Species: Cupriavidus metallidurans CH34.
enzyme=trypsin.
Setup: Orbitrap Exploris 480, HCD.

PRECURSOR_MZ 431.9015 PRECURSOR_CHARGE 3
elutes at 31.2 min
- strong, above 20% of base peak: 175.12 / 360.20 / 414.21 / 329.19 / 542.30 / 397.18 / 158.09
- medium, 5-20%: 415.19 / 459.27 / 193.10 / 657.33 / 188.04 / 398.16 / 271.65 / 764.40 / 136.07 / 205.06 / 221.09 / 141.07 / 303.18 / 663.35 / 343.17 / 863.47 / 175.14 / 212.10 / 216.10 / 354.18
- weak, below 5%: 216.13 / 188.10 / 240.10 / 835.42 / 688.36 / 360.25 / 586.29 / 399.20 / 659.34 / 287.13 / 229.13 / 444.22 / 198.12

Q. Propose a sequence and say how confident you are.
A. NTSKVTGFVGGAR (very high)

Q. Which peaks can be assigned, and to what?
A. [(158.09, "y1-NH3"), (175.12, "y1"), (188.10, "a2"), (198.12, "internal-SK-H2O"), (216.10, "b2"), (216.13, "internal-SK"), (229.13, "y2-NH3"), (303.18, "y3"), (343.17, "y4-NH3"), (360.20, "y4"), (459.27, "y5"), (663.35, "y7"), (688.36, "b7"), (764.40, "y8"), (835.42, "b8"), (863.47, "y9")]

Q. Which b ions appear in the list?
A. b2, b7 and b8.

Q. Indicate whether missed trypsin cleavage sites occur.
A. Cleavage was missed after K4, for a total of 1.

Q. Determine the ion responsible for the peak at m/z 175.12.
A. m/z 175.12, ion y1, the last residue (R), charge 1+.